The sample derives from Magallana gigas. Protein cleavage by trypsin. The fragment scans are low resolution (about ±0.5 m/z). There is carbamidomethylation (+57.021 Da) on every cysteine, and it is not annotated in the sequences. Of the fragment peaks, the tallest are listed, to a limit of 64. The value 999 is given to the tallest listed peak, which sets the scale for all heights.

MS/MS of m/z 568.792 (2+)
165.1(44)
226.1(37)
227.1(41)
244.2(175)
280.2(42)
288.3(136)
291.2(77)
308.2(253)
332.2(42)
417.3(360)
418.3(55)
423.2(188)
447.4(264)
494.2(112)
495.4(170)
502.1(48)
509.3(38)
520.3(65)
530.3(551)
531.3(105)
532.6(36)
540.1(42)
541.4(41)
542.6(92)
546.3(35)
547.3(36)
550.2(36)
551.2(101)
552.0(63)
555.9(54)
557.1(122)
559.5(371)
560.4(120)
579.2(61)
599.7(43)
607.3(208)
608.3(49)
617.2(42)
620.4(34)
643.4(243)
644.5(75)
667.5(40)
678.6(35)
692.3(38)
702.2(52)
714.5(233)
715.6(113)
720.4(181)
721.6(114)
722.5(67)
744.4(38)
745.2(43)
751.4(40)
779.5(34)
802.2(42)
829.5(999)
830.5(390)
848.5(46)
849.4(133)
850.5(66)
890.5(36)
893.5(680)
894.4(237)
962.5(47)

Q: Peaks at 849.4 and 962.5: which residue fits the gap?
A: The two peaks differ by 113.1; this matches leucine or isoleucine (L/I), residue mass 113.1.

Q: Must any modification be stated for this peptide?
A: The answer is no.

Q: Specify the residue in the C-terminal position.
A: The residue is arginine (R).

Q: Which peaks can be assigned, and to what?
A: 280.2 (a2) | 288.3 (y2) | 308.2 (b2) | 417.3 (y3) | 418.3 (y3 13C) | 423.2 (b3) | 494.2 (b4) | 495.4 (y8 2+) | 530.3 (y4) | 531.3 (y4 13C) | 559.5 (prec-H2O 2+) | 607.3 (b5) | 608.3 (b5 13C) | 643.4 (y5) | 644.5 (y5 13C) | 714.5 (y6) | 715.6 (y6 13C) | 720.4 (b6) | 829.5 (y7) | 830.5 (y7 13C) | 849.4 (b7) | 850.5 (b7 13C) | 962.5 (b8)

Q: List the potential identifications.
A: FCDALIEIR
Chance of being right: 0.99
Also possible: none found

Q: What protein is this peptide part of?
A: glycine dehydrogenase (aminomethyl-transferring) (CGI_10021361, K1RG52), residues 1133 to 1141; the same sequence is also encoded elsewhere (other genes: 1).